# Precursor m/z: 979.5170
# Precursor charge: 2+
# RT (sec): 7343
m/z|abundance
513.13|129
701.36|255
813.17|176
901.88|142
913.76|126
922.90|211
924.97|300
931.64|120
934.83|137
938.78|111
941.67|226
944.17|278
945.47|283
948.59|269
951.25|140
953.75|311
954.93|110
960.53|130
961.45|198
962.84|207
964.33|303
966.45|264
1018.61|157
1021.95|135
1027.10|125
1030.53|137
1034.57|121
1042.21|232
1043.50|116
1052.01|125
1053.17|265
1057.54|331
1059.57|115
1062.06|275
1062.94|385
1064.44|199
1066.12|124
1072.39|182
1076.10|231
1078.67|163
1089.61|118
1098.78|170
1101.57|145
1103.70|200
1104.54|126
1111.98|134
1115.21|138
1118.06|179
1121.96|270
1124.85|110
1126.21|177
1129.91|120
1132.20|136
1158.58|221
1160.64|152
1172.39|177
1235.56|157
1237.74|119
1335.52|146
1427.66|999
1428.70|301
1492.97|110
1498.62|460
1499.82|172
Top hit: MNTIAPNLTAMVGELVGAR
How sure: 90%
Modified residues: none | Elemental formula: C83H144N24O26S2 | Calculated mass: 1957.0125 Da | Precursor error: +3.5 ppm | Explained intensity: 23% | Precursor neutral mass: 1957.019 Da
What each peak is: 1427.66: y14, 1498.62: y15, 1428.70: y14 M+1, 701.36: y7, 1158.58: b11, 1103.70: y11, 1499.82: y15 M+1, 513.13: b5-H2O, 1104.54: y11 M+1, 931.64: y9

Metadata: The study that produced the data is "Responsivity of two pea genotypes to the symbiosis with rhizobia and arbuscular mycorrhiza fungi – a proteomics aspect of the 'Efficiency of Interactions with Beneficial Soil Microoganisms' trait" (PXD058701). This sample is of Lathyrus oleraceus origin. The sample: strain: k-3358 (low responsive); material: root; treatment: non-inoculated control; time: 4 weeks growth; medium: non-sterile soil. The digest was prepared with trypsin. Instrument and fragmentation method: LTQ Orbitrap, CID. MS2 resolution: low (0.5 m/z tolerance).